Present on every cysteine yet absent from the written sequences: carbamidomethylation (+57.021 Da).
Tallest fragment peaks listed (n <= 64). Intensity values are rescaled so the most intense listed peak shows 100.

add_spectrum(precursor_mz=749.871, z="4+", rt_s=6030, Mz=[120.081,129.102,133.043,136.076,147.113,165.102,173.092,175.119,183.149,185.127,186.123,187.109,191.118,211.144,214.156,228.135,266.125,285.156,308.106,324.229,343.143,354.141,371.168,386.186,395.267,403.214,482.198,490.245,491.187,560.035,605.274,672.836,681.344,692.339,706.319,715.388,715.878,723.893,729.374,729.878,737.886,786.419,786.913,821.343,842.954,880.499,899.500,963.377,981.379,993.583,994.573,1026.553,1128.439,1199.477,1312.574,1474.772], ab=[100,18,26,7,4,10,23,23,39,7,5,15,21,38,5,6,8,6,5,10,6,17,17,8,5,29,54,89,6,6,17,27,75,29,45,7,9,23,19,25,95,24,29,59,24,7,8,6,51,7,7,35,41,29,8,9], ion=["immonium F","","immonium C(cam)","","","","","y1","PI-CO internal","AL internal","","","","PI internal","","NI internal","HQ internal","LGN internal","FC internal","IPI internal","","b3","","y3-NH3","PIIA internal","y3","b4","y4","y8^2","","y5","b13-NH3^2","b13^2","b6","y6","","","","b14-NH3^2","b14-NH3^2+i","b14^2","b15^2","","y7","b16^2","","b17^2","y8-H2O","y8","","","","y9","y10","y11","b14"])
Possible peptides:
1. TDHQPIKEGALGNIPIIAFCDTDSPMR (0.99)
Calculated monoisotopic mass: 2995.4532 Da; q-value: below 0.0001; Residues the ladder does not order: T1-H3, P5-I6, K7-N13, P25-M26

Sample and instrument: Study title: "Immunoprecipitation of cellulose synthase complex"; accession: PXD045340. Origin (species): Arabidopsis thaliana. Sample conditions: material: seedlings; genotype: expressing LTi6b-GFP; treatment: control bait LTi6b-GFP; time: 10 days old; extract: GFP-Trap immunoprecipitation, on-bead trypsin digest. Proteolysis: trypsin. Fragmentation by HCD; spectra measured on Q Exactive.